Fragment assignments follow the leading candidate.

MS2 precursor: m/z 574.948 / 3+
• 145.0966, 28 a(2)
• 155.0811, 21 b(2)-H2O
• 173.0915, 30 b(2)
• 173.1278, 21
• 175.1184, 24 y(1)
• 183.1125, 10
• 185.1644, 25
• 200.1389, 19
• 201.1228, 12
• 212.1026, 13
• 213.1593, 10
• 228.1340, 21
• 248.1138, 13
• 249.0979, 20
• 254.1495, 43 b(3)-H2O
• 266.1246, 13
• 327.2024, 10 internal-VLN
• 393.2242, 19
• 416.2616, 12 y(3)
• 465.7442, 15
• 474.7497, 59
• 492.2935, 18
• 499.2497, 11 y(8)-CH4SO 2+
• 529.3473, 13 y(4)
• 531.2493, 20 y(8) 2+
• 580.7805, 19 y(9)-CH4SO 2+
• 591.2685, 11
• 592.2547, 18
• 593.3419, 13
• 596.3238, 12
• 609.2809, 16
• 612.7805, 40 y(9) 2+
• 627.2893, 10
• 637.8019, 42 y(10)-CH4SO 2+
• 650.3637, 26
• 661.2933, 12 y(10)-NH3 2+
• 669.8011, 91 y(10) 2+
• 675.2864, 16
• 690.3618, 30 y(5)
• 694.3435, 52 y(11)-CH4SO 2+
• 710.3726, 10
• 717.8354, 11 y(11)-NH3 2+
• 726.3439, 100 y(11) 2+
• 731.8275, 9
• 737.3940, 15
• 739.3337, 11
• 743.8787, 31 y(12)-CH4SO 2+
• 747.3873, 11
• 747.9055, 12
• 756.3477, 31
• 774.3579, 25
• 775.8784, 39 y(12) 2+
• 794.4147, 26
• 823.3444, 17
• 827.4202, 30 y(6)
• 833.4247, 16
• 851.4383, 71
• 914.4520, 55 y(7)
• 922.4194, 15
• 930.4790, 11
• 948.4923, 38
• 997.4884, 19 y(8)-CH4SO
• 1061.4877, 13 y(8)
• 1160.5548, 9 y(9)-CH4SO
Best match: ATVLNYM[+15.9949]SHC[+58.0055]IQIR (90%)
Source protein: Pregnancy zone protein (Pzp, Q61838)
Position in protein: 824-837
Species: Mus musculus
Measured neutral mass: 1721.822 Da
Probable second peptide in the scan: QHPYTFPGGSGTVFAR, 3+, precursor 574.62. Ions: b(2) = 266.1246, y(3) = 393.2242, y(4) = 492.2935, y(5) = 593.3419, b(5) = 627.2893, y(6) = 650.3637, y(7) = 737.3940, b(6) = 774.3579, y(8) = 794.4147, y(9) = 851.4383, y(10) = 948.4923

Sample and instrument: The origin of the sample is Mus musculus. Sample details: material: placental extracellular vesicles; time: embryonic day 10.5; extract: size exclusion chromatography EVs, gel band. Protein cleavage by trypsin. The peptides were measured on Orbitrap Fusion.